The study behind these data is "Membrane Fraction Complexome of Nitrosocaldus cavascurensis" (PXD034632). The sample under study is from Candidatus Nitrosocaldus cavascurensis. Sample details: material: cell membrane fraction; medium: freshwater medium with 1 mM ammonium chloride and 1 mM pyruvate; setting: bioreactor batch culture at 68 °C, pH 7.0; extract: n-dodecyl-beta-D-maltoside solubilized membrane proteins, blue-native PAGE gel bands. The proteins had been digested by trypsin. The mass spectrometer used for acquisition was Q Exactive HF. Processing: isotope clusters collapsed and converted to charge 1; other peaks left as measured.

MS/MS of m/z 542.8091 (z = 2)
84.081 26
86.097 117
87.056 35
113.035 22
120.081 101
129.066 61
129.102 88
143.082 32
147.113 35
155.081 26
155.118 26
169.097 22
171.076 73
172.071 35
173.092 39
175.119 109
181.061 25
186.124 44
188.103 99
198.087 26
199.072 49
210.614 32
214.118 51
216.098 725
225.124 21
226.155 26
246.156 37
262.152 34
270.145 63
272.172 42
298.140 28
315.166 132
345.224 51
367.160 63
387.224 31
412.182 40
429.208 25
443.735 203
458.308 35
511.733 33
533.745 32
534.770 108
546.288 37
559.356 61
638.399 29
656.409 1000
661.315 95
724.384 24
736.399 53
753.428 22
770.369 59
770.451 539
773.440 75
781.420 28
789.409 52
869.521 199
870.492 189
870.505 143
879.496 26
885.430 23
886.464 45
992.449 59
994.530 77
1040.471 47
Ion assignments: immonium L/I = 86.10, immonium N = 87.06, y1 = 175.12, internal-NV-CO = 186.12, a2 = 188.10, b2-H2O = 198.09, b2-NH3 = 199.07, internal-NV = 214.12, b2 = 216.10, y2 = 246.16, b3-NH3 = 298.14, b3 = 315.17, y3 = 345.22, b4-NH3 = 412.18, b4 = 429.21, y4 = 458.31, y5 = 559.36, y6-H2O = 638.40, y6 = 656.41, y7-NH3 = 753.43, y7 = 770.45, y8 = 869.52
Ranked matches:
- TNVNPTIVAR - near certain, 99%
Modifications: none
Monoisotopic mass: 1083.6037 Da
Error: -0.0 ppm
Share of listed intensity explained: 60%
Bond coverage: 8 of 9
Taxon: Candidatus Nitrosocaldus
Order not shown by the fragments: T1-N2